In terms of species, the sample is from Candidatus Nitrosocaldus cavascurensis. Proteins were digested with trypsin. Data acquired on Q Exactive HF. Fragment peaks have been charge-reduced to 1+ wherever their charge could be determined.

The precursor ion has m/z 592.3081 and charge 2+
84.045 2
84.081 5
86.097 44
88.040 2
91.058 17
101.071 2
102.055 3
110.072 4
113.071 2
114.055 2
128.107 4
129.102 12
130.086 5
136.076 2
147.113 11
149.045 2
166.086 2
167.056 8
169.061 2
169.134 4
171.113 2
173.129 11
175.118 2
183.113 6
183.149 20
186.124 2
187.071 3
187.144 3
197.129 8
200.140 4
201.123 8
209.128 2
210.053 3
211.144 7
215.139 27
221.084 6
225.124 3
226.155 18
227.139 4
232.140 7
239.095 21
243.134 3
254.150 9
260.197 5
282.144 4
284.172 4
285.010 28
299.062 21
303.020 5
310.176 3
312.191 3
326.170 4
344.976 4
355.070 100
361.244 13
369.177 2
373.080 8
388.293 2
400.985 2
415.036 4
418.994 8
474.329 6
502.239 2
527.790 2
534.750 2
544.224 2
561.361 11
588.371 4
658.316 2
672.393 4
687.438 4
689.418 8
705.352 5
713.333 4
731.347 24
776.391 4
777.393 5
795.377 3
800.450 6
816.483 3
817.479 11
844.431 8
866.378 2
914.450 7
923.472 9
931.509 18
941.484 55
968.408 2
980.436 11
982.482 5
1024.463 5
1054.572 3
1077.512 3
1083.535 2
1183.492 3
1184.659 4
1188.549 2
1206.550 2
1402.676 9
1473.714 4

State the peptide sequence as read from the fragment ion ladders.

The precursor is at m/z 592.3081, its charge is 2+, and its neutral mass is 1182.602 Da.

y ladder, read from the C-terminal end, beginning with water plus a proton (19.018):
y1 147.113: +128.095 = K
y2 284.172: +137.059 = H
y ion 502.239: +218.067 = a gap that could be A + M(+15.99), or M + S
y ion 731.347: +229.108 = a gap that could be Q + T
y ion 844.431: +113.084 = L/I
y ion 941.484: +97.053 = P
y ion 1054.572: +113.088 = L/I
Intact peptide (MH+) less the final y ion: 129.04 = E

Together the steps give ELPL[gap 229.108][gap 218.067]HK, with each open stretch written as its mass. L = Leu or Ile.

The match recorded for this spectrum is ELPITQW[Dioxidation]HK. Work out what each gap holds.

229.108 Da is TQ, whose residues add up to 229.106.
218.067 Da is W[Dioxidation], whose residues add up to 218.069.
Its calculated mass is 1182.603 Da, and the precursor gives 1182.602.

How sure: very likely, 90%
Annotated peaks: E-H2O immonium = 84.05, K-NH3 immonium = 84.08, L/I immonium = 86.10, Q immonium = 101.07, a1+ = 102.06, H immonium = 110.07, y1-H2O+ = 129.10, y1-NH3+ = 130.09, y1+ = 147.11, a2+ = 215.14, b2-H2O+ = 225.12, b2+ = 243.13, y2+ = 284.17, a3+ = 312.19, y3+ = 502.24, y8++ = 527.79, internal-PITQW[Dioxidation] = 658.32, y5-H2O+ = 713.33, y5+ = 731.35, internal-PITQW[Dioxidation]H = 795.38, y6+ = 844.43, y7-H2O+ = 923.47, y7+ = 941.48, y8+ = 1054.57